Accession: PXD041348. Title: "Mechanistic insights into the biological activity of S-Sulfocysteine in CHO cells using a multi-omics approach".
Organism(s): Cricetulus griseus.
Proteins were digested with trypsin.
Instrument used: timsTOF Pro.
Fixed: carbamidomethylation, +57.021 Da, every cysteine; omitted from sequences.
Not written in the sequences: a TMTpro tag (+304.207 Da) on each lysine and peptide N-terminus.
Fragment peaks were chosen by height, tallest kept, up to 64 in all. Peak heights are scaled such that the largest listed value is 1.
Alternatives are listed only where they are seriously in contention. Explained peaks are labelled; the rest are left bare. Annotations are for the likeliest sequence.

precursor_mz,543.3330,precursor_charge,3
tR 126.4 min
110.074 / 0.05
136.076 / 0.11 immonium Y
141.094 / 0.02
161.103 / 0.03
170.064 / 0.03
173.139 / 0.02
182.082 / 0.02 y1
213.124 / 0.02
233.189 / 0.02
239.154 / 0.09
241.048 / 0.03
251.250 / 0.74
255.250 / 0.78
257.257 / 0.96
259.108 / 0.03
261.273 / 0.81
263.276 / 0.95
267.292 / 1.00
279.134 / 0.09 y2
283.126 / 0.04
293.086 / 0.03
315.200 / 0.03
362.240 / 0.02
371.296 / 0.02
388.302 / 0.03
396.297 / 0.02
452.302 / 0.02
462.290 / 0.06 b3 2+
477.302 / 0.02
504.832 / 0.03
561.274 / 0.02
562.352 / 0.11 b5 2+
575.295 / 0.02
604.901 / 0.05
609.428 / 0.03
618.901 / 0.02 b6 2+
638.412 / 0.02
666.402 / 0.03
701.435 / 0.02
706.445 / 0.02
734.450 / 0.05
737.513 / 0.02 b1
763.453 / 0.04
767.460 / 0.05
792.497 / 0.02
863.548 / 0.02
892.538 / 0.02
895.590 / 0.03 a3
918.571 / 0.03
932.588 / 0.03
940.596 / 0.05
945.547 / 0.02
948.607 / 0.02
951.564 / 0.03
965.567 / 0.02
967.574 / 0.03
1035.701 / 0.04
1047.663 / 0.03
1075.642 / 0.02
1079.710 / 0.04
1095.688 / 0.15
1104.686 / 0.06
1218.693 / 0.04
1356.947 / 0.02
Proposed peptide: KGELSIIPY
Probability: 0.65
Precursor neutral mass: 1626.977 Da